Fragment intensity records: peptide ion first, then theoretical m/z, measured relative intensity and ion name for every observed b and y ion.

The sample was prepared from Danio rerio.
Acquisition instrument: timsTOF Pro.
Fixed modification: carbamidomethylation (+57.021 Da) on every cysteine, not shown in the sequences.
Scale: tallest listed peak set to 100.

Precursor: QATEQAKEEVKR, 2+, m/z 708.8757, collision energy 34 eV
[
303.21;100 = y2
402.28;38 = y3
430.19;30 = b4
531.32;68 = y4
558.25;62 = b5
660.37;45 = y5
788.46;22 = y6
859.50;13 = y7
987.56;30 = y8
1217.65;26 = y10
]

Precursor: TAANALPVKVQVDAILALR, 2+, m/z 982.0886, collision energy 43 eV
[
244.13;26 = b3
288.20;6 = y2
358.17;37 = b4
359.24;17 = y3
429.21;97 = b5
472.32;33 = y4
542.29;100 = b6
585.41;10 = y5
639.35;23 = b7
656.45;71 = y6
738.41;34 = b8
771.47;91 = y7
866.51;22 = b9
870.54;32 = y8
965.58;44 = b10
998.60;53 = y9
1093.64;28 = b11
1097.67;59 = y10
1192.70;19 = b12
1225.76;40 = y11
1307.73;28 = b13
1421.88;48 = y13
1491.85;10 = b15
1604.94;5 = b16
]

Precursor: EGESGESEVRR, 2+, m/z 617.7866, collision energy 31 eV
[
316.11;45 = b3
331.22;56 = y2
403.15;45 = b4
430.29;100 = y3
460.17;37 = b5
559.33;10 = y4
589.21;33 = b6
646.36;63 = y5
775.41;83 = y6
832.43;33 = y7
919.46;70 = y8
1060.45;38 = b10
]

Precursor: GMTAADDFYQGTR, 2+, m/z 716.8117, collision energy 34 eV
[
276.17;45 = y2
290.12;100 = b3
333.19;71 = y3
361.15;35 = b4
432.19;38 = b5
461.25;47 = y4
547.22;21 = b6
624.31;37 = y5
662.24;12 = b7
771.38;50 = y6
886.41;35 = y7
972.38;12 = b9
1001.43;64 = y8
1072.47;38 = y9
1143.51;12 = y10
1244.55;37 = y11
]

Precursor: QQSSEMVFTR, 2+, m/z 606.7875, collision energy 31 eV
[
276.17;35 = y2
423.24;80 = y3
522.30;100 = y4
653.34;80 = y5
782.39;67 = y6
869.42;38 = y7
956.45;65 = y8
1084.51;14 = y9
]

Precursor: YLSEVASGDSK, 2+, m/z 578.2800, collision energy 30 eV
[
234.14;7 = y2
277.15;42 = b2
349.17;18 = y3
364.19;12 = b3
406.19;56 = y4
493.23;75 = y5
493.23;100 = b4
564.26;91 = y6
592.30;6 = b5
663.33;24 = y7
663.33;86 = b6
792.37;16 = y8
879.41;86 = y9
922.42;6 = b9
992.49;8 = y10
]

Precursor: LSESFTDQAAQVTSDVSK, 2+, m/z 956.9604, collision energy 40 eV
[
234.14;79 = y2
330.17;37 = b3
333.21;62 = y3
417.20;27 = b4
448.24;21 = y4
535.27;100 = y5
564.27;32 = b5
636.32;25 = y6
665.31;62 = b6
735.39;34 = y7
780.34;8 = b7
863.45;19 = y8
908.40;9 = b8
934.48;38 = y9
979.44;61 = b9
1005.52;33 = y10
1050.47;50 = b10
1178.53;8 = b11
1248.61;22 = y12
1349.65;12 = y13
1583.75;24 = y15
]

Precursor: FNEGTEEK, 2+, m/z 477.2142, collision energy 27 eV
[
262.12;35 = b2
276.16;88 = y2
391.16;27 = b3
405.20;38 = y3
448.18;13 = b4
506.25;39 = y4
549.23;4 = b5
563.27;100 = y5
678.27;5 = b6
692.31;69 = y6
806.35;60 = y7
807.32;4 = b7
]

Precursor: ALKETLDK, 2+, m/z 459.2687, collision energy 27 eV
[
262.14;100 = y2
313.22;21 = b3
375.22;34 = y3
442.27;38 = b4
476.27;36 = y4
543.31;14 = b5
605.31;58 = y5
656.40;21 = b6
733.41;7 = y6
771.42;14 = b7
846.49;17 = y7
]

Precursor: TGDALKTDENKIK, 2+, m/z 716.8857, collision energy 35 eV
[
260.20;35 = y2
274.10;95 = b3
345.14;100 = b4
388.29;40 = y3
458.22;42 = b5
502.33;35 = y4
586.32;77 = b6
631.38;91 = y5
687.37;37 = b7
746.40;18 = y6
802.39;70 = b8
847.45;70 = y7
931.44;68 = b9
975.55;46 = y8
1045.48;18 = b10
1173.57;16 = b11
1286.66;16 = b12
]

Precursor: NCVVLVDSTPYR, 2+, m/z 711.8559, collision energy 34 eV
[
275.08;54 = b2
338.18;4 = y2
374.15;78 = b3
435.24;29 = y3
473.22;100 = b4
536.28;25 = y4
586.30;11 = b5
623.31;40 = y5
685.37;26 = b6
738.34;77 = y6
800.40;12 = b7
837.41;48 = y7
887.43;4 = b8
950.49;38 = y8
988.48;8 = b9
1049.56;38 = y9
1148.63;25 = y10
1308.66;5 = y11
]

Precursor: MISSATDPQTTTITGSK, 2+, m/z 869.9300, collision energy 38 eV
[
234.14;53 = y2
245.13;48 = b2
291.17;29 = y3
332.16;29 = b3
392.21;100 = y4
419.20;47 = b4
490.23;77 = b5
505.30;37 = y5
591.28;100 = b6
606.35;41 = y6
706.31;37 = b7
707.39;71 = y7
808.44;12 = y8
936.50;35 = y9
1032.47;32 = b10
1033.55;28 = y10
1148.58;45 = y11
1249.63;25 = y12
]

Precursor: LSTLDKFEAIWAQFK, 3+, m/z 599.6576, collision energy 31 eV
[
201.12;28 = b2
294.18;40 = y2
302.17;27 = b3
340.18;12 = y5²⁺
422.24;39 = y3
467.75;22 = b8²⁺
493.28;100 = y4
503.27;15 = b9²⁺
634.35;31 = y10²⁺
652.85;16 = b11²⁺
658.38;28 = b6
679.36;80 = y5
688.37;25 = b12²⁺
691.86;5 = y11²⁺
748.40;30 = y12²⁺
792.44;69 = y6
798.92;55 = y13²⁺
805.45;12 = b7
825.93;21 = b14²⁺
842.44;34 = y14²⁺
863.48;25 = y7
934.49;13 = b8
992.52;7 = y8
1005.53;22 = b9
1118.61;52 = b10
1139.59;11 = y9
1382.71;18 = y11
]

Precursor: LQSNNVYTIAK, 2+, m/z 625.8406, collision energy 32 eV
[
218.15;19 = y2
242.15;21 = b2
329.18;39 = b3
331.23;26 = y3
432.28;75 = y4
443.22;15 = b4
557.27;11 = b5
595.34;100 = y5
656.34;23 = b6
694.41;29 = y6
808.46;18 = y7
819.40;6 = b7
920.45;23 = b8
922.50;19 = y8
1009.53;69 = y9
1137.59;19 = y10
]